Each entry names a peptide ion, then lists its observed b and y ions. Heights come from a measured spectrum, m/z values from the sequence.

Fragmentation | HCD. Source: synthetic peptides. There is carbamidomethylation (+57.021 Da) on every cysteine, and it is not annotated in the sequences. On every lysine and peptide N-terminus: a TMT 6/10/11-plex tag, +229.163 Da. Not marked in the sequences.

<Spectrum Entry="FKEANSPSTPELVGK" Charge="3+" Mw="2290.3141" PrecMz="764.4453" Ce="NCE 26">
<mass>367.752 376.276 432.273 433.297 436.276 467.792 486.800 524.813 532.366 568.329 578.842 622.358 645.450 660.372 710.895 774.492 823.943 871.545 880.485 930.019 958.530 972.593 1048.619 1059.625 1135.651 1156.677 1420.784</mass>
<rel>3 11 14 41 24 6 4 11 27 34 11 3 16 19 100 8 28 56 21 19 3 4 3 4 7 8 6</rel>
<ion>"b2 2+" "y1" "b3 2+" "y2" "y6 2+" "b4 2+" "y7 2+" "b5 2+" "y3" "b6 2+" "y9 2+" "y10 2+" "y4" "b8 2+" "b9 2+" "y5" "b11 2+" "y6" "b12 2+" "b13 2+" "b14 2+" "y7" "b5" "y8" "b6" "y9" "b9"</ion>
</Spectrum>

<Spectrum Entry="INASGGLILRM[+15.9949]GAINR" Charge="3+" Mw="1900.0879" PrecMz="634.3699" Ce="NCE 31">
<mass>175.119 343.254 530.305 729.409 750.432 779.928 806.974 842.493 863.995 955.577</mass>
<rel>67 33 33 67 33 67 33 100 67 33</rel>
<ion>"y1" "b1" "y5" "b6" "b13 2+" "y15 2+" "b14 2+" "b7" "b15 2+" "b8"</ion>
</Spectrum>

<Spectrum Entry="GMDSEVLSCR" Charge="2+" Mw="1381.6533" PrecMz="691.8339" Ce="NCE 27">
<mass>175.119 287.192 335.150 418.232 533.259 634.334 749.334 848.402 850.409 961.486 965.436 1048.518</mass>
<rel>46 8 8 9 100 35 43 42 94 37 8 12</rel>
<ion>"y1" "b1" "y2" "b2" "b3" "y5" "b5" "b6" "y7" "b7" "y8" "b8"</ion>
</Spectrum>

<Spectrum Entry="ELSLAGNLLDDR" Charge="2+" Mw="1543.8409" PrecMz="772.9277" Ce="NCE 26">
<mass>175.119 290.146 359.213 405.173 472.297 559.329 672.413 743.450 802.405 873.442 914.514 986.527 1027.599 1073.559 1140.683 1186.643 1255.710 1370.736</mass>
<rel>46 100 18 3 8 11 15 14 7 8 8 8 8 12 8 16 75 40</rel>
<ion>"y1" "y2" "b1" "y3" "b2" "b3" "b4" "b5" "y7" "y8" "b7" "y9" "b8" "y10" "b9" "y11" "b10" "b11"</ion>
</Spectrum>

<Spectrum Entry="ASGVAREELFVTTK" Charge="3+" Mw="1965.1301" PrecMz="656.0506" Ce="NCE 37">
<mass>301.207 376.276 386.237 388.239 445.261 450.759 477.323 515.280 544.329 571.822 578.371 615.366 645.356 676.393 677.440 694.890 711.911 745.414 761.446 789.956 795.938 824.508 833.472 937.592 1029.553 1066.635 1142.637 1195.677 1289.705 1388.774</mass>
<rel>17 43 25 6 8 12 42 54 30 22 100 21 43 2 48 19 3 11 2 8 7 29 20 17 3 4 4 4 3 2</rel>
<ion>"b1" "y1" "b6 2+" "b2" "b3" "b7 2+" "y2" "b8 2+" "b4" "b9 2+" "y3" "b5" "b10 2+" "y9 2+" "y4" "b11 2+" "y10 2+" "b12 2+" "y11 2+" "y12 2+" "b13 2+" "y5" "y13 2+" "y6" "b8" "y7" "b9" "y8" "b10" "b11"</ion>
</Spectrum>